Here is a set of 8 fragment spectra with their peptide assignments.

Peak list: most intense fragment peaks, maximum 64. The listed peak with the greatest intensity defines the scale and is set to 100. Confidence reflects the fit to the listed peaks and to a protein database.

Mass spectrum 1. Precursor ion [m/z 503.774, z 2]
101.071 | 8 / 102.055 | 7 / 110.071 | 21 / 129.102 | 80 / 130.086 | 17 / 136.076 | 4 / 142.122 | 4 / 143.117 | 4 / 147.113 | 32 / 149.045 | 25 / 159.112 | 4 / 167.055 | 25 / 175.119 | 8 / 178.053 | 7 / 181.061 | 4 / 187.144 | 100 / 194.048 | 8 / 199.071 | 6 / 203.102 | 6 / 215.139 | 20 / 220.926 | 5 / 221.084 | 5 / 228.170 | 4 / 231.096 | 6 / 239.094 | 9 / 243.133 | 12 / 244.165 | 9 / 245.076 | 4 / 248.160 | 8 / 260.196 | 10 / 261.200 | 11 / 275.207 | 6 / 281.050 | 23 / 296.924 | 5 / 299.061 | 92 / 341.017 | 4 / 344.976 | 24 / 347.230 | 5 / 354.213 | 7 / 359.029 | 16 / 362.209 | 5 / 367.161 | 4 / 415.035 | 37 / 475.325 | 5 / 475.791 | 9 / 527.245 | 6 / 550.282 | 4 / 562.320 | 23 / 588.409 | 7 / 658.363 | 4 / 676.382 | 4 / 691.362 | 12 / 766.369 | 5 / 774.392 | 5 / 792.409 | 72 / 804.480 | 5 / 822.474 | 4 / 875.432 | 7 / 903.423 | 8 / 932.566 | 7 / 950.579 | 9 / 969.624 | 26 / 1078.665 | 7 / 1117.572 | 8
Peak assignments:
y(1) +K: 147.113
y(2) +T: 248.160
y(3) +V: 347.230
y(6) +GGT: 562.320
y(7) +E: 691.362
y(8) +T: 792.409
b(2) +TI: 215.139
y(1)-H2O: 129.102
y(1)-NH3: 130.086
y(8)-H2O: 774.392
a(2): 187.144
E immonium: 102.055
Best match: TITEGGTVTK - almost certain
Share of listed intensity explained: 41% | Observed mass: 1005.533 Da

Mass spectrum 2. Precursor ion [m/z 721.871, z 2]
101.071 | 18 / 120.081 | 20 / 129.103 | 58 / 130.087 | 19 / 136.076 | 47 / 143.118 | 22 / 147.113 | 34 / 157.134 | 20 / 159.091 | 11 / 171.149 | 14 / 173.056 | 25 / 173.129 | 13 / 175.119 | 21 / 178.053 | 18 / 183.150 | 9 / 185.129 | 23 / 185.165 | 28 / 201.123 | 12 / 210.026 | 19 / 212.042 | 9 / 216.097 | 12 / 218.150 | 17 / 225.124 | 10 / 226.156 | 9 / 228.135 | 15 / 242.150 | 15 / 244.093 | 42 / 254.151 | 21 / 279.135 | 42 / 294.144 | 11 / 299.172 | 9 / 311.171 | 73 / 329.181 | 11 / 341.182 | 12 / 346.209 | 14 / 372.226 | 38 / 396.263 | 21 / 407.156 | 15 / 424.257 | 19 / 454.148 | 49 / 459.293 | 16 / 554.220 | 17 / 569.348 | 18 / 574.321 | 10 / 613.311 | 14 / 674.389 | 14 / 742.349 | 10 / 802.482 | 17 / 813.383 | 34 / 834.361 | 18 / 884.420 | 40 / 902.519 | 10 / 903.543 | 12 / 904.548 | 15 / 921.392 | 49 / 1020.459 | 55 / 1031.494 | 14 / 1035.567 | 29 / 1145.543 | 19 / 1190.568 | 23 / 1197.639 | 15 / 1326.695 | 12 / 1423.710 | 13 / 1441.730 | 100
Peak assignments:
y(1) +R: 175.119
y(5): 613.311
y(6) +E: 742.349
y(7) +A: 813.383
y(8) +A: 884.420
y(9) +F: 1031.494
y(10) +N: 1145.543
b(2) +AI: 185.129
a(2): 157.134
F immonium: 120.081
Best match: AILNFAAESHVDR - highly likely
Share of listed intensity explained: 15% | Observed mass: 1441.727 Da

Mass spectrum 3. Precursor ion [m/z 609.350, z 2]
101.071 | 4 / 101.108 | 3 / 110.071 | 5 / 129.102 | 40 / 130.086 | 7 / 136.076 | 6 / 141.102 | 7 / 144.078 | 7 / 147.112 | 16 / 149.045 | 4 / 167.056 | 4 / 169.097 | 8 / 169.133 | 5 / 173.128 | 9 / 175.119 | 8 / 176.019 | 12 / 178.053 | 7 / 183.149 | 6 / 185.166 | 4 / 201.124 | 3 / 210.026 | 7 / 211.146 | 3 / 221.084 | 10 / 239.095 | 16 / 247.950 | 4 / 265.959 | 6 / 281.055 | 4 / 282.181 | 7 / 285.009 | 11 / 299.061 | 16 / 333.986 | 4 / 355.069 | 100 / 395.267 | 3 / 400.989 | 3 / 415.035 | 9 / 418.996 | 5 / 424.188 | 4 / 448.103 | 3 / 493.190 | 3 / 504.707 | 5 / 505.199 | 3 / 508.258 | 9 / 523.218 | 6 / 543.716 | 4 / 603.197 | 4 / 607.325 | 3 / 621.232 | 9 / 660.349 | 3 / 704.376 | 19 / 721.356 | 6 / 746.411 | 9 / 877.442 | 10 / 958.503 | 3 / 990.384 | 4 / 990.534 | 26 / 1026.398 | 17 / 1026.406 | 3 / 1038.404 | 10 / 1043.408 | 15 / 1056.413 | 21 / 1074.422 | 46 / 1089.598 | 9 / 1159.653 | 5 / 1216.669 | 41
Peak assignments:
y(1) +K: 147.112
y(7): 746.411
y(8) +M: 877.442
y(9) +L: 990.534
y(10) +V: 1089.598
b(9): 958.503
y(1)-H2O: 129.102
y(1)-NH3: 130.086
b(2)-NH3: 211.146
a(1): 101.108
Q immonium: 101.071
Best match: KVLMTQGEALK - highly likely
Share of listed intensity explained: 19% | Observed mass: 1216.685 Da

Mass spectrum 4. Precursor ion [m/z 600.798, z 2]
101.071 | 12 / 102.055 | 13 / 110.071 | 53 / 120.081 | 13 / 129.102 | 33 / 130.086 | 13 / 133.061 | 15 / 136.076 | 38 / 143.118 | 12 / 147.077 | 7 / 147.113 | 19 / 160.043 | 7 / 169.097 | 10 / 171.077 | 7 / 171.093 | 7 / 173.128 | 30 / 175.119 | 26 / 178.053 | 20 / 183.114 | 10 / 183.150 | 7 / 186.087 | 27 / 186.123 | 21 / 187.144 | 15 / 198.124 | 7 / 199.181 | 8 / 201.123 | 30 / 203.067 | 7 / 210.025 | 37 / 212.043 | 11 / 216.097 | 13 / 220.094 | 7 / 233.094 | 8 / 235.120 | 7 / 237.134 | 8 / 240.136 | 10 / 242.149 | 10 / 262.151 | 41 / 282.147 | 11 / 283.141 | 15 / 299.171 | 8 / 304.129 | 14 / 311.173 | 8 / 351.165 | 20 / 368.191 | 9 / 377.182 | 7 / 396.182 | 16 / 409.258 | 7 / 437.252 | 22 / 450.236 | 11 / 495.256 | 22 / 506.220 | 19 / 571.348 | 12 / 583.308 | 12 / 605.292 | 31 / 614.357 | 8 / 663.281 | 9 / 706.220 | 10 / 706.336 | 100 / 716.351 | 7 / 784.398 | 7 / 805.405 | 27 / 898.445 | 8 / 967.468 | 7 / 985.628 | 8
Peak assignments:
y(1) +R: 175.119
y(2) +S: 262.151
y(3) +D: 377.182
y(4) +E: 506.220
y(5) +V: 605.292
y(6) +T: 706.336
y(7) +V: 805.405
b(3) +[-17.0265]-QVA: 282.147
b(5) +NV: 495.256
a(2): 183.114
Q immonium: 101.071
E immonium: 102.055
Best match: [-17.0265]-QVANVTVEDSR - almost certain
Share of listed intensity explained: 30% | Observed mass: 1199.581 Da

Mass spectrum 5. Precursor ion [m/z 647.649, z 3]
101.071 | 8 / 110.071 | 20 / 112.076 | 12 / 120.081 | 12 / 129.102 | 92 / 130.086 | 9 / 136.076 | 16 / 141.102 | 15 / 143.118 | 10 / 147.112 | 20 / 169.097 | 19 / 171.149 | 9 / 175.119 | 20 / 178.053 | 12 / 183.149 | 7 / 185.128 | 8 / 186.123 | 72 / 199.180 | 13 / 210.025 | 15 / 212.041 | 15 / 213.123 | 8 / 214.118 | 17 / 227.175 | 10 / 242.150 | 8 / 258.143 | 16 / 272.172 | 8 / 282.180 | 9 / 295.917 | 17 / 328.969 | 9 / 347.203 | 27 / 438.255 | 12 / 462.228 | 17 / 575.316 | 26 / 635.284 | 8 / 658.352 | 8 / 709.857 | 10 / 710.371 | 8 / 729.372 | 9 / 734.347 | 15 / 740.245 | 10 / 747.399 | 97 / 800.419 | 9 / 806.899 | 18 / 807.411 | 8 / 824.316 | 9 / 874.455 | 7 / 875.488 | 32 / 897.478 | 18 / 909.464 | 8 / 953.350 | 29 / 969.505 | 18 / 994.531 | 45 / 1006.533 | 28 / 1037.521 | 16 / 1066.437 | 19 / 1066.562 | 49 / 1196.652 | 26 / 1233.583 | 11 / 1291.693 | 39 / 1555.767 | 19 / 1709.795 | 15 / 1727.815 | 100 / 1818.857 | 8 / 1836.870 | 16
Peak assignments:
y(1) +R: 175.119
y(3) +TA: 347.203
y(4) +D: 462.228
y(5) +I: 575.316
y(7) +TA: 747.399
y(8) +K: 875.488
y(8)++: 438.255
y(13)++: 709.857
y(14) +H: 1555.767
y(15)++ +G: 806.899
y(16) +D: 1727.815
b(2) +NV: 214.118
b(8): 824.316
b(9) +E: 953.350
b(10) +I: 1066.437
y(16)-H2O: 1709.795
a(2): 186.123
int AI: 185.128
H immonium: 110.071
Best match: NVDGHDADEIKTAIDTAR - almost certain
Share of listed intensity explained: 44% | Observed mass: 1939.925 Da

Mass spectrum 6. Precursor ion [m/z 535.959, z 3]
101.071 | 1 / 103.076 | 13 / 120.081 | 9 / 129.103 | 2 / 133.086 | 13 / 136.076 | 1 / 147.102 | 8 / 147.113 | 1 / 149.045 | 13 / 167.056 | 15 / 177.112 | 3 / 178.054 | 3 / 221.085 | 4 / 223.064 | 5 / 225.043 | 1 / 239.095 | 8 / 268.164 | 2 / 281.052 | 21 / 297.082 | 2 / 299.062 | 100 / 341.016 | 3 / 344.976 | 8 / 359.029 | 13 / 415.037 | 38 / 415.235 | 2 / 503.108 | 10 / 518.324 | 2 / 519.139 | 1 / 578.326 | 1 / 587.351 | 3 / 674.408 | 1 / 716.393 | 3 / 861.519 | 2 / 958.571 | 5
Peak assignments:
y(1) +K: 147.113
y(5): 587.351
y(6) +E: 716.393
b(3) +APV: 268.164
b(4) +F: 415.235
y(1)-H2O: 129.103
Q immonium: 101.071
F immonium: 120.081
Best match: APVFIQSFEVNNLK - highly likely
Share of listed intensity explained: 7% | Observed mass: 1604.855 Da

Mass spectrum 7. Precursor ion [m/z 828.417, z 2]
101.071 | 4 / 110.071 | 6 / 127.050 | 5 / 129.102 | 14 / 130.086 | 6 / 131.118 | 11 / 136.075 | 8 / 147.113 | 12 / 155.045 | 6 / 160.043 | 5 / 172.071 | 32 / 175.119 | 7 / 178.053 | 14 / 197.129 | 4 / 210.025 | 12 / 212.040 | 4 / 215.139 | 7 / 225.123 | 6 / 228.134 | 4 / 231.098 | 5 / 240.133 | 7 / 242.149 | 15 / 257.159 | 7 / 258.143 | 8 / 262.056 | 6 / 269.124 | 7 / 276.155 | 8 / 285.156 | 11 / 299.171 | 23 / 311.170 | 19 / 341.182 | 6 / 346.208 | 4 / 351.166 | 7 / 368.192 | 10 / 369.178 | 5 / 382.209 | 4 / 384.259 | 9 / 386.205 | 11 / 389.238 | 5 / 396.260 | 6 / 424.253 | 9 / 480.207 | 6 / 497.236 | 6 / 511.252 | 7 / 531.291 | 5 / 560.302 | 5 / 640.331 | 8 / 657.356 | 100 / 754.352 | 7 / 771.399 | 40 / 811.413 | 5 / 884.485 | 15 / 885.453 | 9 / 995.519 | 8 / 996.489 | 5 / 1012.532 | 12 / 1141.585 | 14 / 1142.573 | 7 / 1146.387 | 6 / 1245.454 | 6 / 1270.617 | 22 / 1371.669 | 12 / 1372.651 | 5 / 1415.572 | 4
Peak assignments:
y(1) +K: 147.113
y(2) +E: 276.155
y(3) +I: 389.238
y(5) +GN: 560.302
y(6) +P: 657.356
y(7) +N: 771.399
y(8) +L: 884.485
y(9) +Q: 1012.532
y(10) +E: 1141.585
y(11) +E: 1270.617
y(12) +T: 1371.669
b(2) +GN: 172.071
b(3) +L: 285.156
b(4) +T: 386.205
y(1)-H2O: 129.102
y(1)-NH3: 130.086
y(2)-H2O: 258.143
y(6)-NH3: 640.331
y(9)-NH3: 995.519
b(2)-NH3: 155.045
b(4)-H2O: 368.192
b(4)-NH3: 369.178
b(5)-H2O: 497.236
a(3): 257.159
int LT-H2O: 197.129
int LT: 215.139
int NL: 228.134
int TE: 231.098
int QL: 242.149
int NPG: 269.124
int LNPG: 382.209
int PGNIE: 511.252
Q immonium: 101.071
Best match: GNLTEEQLNPGNIEK - almost certain
Share of listed intensity explained: 65% | Observed mass: 1654.819 Da

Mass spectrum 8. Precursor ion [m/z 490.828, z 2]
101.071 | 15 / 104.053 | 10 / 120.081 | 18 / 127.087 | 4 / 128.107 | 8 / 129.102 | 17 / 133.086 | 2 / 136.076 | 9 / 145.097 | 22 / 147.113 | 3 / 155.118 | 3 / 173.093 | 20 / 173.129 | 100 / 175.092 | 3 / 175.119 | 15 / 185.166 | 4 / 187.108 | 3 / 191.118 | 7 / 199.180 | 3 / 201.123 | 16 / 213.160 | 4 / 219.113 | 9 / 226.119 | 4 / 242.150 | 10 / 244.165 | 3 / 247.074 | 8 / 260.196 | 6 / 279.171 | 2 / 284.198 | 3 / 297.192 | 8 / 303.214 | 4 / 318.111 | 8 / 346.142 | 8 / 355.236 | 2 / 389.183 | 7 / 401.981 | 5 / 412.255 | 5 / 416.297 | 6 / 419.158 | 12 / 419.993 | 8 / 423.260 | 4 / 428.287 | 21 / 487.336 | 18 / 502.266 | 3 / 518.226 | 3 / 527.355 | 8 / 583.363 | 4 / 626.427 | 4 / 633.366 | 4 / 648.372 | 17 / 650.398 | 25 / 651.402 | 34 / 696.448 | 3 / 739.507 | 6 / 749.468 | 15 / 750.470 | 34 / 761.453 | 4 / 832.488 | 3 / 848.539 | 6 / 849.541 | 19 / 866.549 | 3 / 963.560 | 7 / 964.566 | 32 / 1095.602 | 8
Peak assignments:
y(2) +KL: 260.196
y(4) +PA: 428.287
y(5) +V: 527.355
y(6) +V: 626.427
y(7) +L: 739.507
b(3) +AGI: 242.150
b(4) +L: 355.236
a(2): 101.071
Best match: AGILVVPAKL - highly likely
Share of listed intensity explained: 11% | Observed mass: 979.641 Da

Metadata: Cleaved with trypsin. Peaks come from MaxQuant's processed lists, in which most multiply charged fragments are given as 1+.